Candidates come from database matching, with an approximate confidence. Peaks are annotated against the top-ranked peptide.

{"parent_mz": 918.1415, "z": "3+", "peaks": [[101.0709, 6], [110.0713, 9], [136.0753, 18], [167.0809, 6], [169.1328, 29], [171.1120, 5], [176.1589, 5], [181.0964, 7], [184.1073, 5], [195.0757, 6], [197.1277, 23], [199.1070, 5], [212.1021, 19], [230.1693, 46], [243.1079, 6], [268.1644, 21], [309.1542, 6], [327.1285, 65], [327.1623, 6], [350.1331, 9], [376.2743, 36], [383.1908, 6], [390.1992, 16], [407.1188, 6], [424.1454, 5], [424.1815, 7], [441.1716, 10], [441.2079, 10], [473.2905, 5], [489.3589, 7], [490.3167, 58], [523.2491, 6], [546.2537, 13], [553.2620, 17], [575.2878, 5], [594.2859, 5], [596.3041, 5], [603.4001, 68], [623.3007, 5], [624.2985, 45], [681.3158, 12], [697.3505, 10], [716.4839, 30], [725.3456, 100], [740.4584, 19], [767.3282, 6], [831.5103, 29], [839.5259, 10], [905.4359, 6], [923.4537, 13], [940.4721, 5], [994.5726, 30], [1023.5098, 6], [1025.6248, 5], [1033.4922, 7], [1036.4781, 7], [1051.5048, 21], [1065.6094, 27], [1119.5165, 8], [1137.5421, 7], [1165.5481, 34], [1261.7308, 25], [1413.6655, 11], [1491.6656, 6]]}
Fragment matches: y1 at 376.2743 | y2 at 490.3167 | y3 at 603.4001 | y4 at 716.4839 | y5 at 831.5103 | y6 at 994.5726 | y7 at 1065.6094 | y9 at 1261.7308 | b1 at 390.1992 | b2 at 553.2620 | b3 at 624.2985 | b4 at 725.3456 | b6 at 923.4537 | b7 at 1051.5048 | b8 at 1165.5481 | b11 at 1491.6656 | y2-NH3 at 473.2905 | b6-H2O at 905.4359 | b7-H2O at 1033.4922 | a3 at 596.3041 | a4 at 697.3505 | a7 at 1023.5098 | int(PV-CO) at 169.1328 | int(VA) at 171.1120 | int(TP-H2O) at 181.0964 | int(NP-CO) at 184.1073 | int(PV) at 197.1277 | int(TP) at 199.1070 | int(NP) at 212.1021 | int(QN) at 243.1079 | int(PVA) at 268.1644 | int(PTQ-H2O) at 309.1542 | int(PND) at 327.1285 | int(PTQ) at 327.1623 | int(AYD) at 350.1331 | int(DPVA) at 383.1908 | int(PNDP) at 424.1815 | int(NPND) at 441.1716 | int(PTQN) at 441.2079 | int(PNDPV) at 523.2491 | int(PVAYD) at 546.2537 | int(PNDPVA) at 594.2859 | immonium Q at 101.0709 | immonium Y at 136.0753 | tag ion at 230.1693
Ranking:
* (+229.16)-C(+57.02)YATPTQNPNDPVAYDIINK(+229.16) (confidence 99%)
Modified residues: a TMT 6/10/11-plex tag on the N-terminus, carbamidomethylation on C1 and a TMT 6/10/11-plex tag on K20
Molecular formula: C116[13C]8H192N28[15N]2O38S
Calculated mass: 2751.3944 Da
Mass error: +3.0 ppm
Share of listed intensity explained: 87%
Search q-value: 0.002
Source protein: Uncharacterized protein (NEMVEDRAFT_v1g197457, A7RI46)
Protein positions: 639-658
Neutral mass: 2751.403 Da

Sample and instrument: Sample organism: Nematostella vectensis. Experimental condition: material: decellularized mesoglea (extracellular matrix). Protein digestion was performed with trypsin. Tandem mass spectra were obtained on Q Exactive.